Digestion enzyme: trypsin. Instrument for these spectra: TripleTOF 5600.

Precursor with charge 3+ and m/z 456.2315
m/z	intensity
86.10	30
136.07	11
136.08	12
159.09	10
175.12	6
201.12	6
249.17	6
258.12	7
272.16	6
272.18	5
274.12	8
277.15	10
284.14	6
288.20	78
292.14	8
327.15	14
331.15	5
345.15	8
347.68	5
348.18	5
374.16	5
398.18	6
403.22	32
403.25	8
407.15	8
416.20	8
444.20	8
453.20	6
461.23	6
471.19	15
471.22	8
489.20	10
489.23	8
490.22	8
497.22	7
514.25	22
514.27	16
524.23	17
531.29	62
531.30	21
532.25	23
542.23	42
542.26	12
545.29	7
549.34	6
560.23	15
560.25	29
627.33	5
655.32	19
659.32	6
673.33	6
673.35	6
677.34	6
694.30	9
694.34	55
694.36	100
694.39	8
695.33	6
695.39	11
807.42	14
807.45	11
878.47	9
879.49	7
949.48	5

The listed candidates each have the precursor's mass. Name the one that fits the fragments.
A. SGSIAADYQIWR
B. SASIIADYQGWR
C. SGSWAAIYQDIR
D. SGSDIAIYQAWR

Selected: C, SGSWAAIYQDIR. b and y ion matches: 1 for A, 1 for B, 11 for C and 1 for D.

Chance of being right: 99%
Fragment annotation:
y1: 175.12
y2: 288.20
y3: 403.22
y4: 531.29
y5: 694.36
y5++: 347.68
y6: 807.45
y7: 878.47
b5: 489.20
b6: 560.25
b7: 673.33
y4-NH3: 514.27
y5-NH3: 677.34
b5-H2O: 471.19
b6-H2O: 542.23
b7-H2O: 655.32
WA internal: 258.12
SW internal: 274.12
SWAA internal: 416.20
immonium L/I: 86.10
immonium Y: 136.07
immonium W: 159.09